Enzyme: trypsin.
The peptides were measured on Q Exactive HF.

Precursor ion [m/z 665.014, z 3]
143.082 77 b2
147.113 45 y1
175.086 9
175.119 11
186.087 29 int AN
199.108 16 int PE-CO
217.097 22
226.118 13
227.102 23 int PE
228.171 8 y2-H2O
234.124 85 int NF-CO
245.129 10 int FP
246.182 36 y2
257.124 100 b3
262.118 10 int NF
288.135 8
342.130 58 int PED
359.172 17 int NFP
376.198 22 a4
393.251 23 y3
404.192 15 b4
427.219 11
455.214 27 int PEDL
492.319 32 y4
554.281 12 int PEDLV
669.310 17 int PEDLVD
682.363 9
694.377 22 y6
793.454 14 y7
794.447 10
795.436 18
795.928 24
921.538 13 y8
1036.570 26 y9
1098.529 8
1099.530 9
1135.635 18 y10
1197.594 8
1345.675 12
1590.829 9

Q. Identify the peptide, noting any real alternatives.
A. AANFPEDLVDKVSDVFVK [99%]

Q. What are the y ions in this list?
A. y1, y2, y3, y4, y6, y7, y8, y9 and y10.

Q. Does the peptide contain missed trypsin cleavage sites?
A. 1 missed: after K11.

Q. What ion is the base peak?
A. The ion at m/z 257.124 is b3, corresponding to the first 3 residues (AAN), charge 1+.

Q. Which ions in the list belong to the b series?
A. b2, b3 and b4.